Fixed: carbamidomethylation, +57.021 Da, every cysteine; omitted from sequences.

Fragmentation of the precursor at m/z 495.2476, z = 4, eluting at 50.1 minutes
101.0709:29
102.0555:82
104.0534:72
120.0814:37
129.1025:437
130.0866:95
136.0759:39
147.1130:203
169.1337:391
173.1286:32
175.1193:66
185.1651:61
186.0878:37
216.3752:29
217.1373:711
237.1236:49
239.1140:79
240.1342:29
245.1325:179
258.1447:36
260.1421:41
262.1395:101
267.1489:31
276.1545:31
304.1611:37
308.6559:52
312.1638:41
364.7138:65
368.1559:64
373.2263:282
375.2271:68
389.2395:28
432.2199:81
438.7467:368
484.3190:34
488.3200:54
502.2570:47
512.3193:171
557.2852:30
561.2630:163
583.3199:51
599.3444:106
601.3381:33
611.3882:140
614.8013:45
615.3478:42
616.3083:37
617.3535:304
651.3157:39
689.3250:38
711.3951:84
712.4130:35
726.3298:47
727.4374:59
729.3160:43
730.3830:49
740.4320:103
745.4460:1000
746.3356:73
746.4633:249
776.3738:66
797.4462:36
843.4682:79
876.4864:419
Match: MEKYVVDSDTVQAHTVR
Certainty: 90%
PTMs: none | Chemical formula: C84H136N24O29S | Monoisotopic mass: 1976.9626 Da | Precursor mass error: -0.6 ppm | Source protein: Synaptopodin-2 (Synpo2, Q91YE8) | Protein positions: 876-892 | Species: Mus musculus | Measured neutral mass: 1976.961 Da | Residues the ladder does not order: E2-V5, S8-V11, A13-V16
Labelled peaks: 101.07 is Imm-Q; 102.06 is Imm-E; 104.05 is Imm-M; 136.08 is Imm-Y; 175.12 is y1; 186.09 is b3-H2O^2+; 557.29 is y10^2+; 583.32 is y5; 614.80 is y11^2+; 616.31 is y16^3+; 651.32 is b5; 689.33 is b12-H2O^2+; 711.40 is y6
Apparently also in the isolation window: LRLEVEGQEQER [z=3] - 304.16 is y2; 432.22 is y3; 512.32 is b4; 561.26 is y4; 611.39 is b5; 740.43 is b6; 797.45 is b7

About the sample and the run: Sampled organism(s): Mus musculus. Recorded for this sample: genotype: wild type; health: healthy. Digestion protease: trypsin. The fragmentation method was HCD, and the measurements were made on Q Exactive HF-X.